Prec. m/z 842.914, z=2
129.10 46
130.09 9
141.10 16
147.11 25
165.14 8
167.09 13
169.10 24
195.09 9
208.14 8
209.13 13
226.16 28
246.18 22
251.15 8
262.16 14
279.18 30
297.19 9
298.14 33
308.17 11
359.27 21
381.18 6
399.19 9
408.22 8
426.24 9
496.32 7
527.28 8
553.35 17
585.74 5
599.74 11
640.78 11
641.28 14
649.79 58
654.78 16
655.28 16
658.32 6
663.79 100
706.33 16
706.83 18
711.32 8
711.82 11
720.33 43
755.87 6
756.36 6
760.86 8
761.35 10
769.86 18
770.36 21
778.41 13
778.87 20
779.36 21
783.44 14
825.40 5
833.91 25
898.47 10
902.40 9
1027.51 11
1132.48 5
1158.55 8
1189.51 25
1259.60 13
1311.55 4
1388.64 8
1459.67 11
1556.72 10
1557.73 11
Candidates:
#1 KPAETMEDTEGHLVK (99%)
PTMs: none; Molecular formula: C71H117N19O26S; Monoisotopic mass: 1683.8138 Da; Bonds covered: 13 of 14; Residues whose order the peaks leave open: T9-E10
Explained peaks: 147.11 [y(1)], 246.18 [y(2)], 359.27 [y(3)], 496.32 [y(4)], 553.35 [y(5)], 783.44 [y(7)], 898.47 [y(8)], 1027.51 [y(9)], 1158.55 [y(10)], 1259.60 [y(11)], 1388.64 [y(12)], 1459.67 [y(13)], 1556.72 [y(14)], 778.87 [y(14)^2], 226.16 [b(2)], 297.19 [b(3)], 426.24 [b(4)], 527.28 [b(5)], 658.32 [b(6)], 902.40 [b(8)], 1132.48 [b(10)], 1189.51 [b(11)], 663.79 [b(12)^2], 720.33 [b(13)^2], 769.86 [b(14)^2], 129.10 [y(1)-18], 130.09 [y(1)-17], 208.14 [b(2)-18], 209.13 [b(2)-17], 279.18 [b(3)-18], 408.22 [b(4)-18], 654.78 [b(12)-18^2], 711.32 [b(13)-18^2], 760.86 [b(14)-18^2], 761.35 [b(14)-17^2], 833.91 [precursor-18^2], 141.10 [int. PA-28], 167.09 [int. GH-28], 169.10 [int. PA], 195.09 [int. GH], 251.15 [int. HL], 298.14 [int. PAE], 308.17 [int. GHL], 399.19 [int. PAET], 655.28 [b(12)-18^2 13C], 711.82 [b(13)-18^2 13C], 770.36 [b(14)^2 13C], 1557.73 [y(14) 13C]

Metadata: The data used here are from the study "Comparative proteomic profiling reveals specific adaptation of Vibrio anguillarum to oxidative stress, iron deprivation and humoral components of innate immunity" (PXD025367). Enzyme: trypsin. These are HCD spectra acquired on Q Exactive.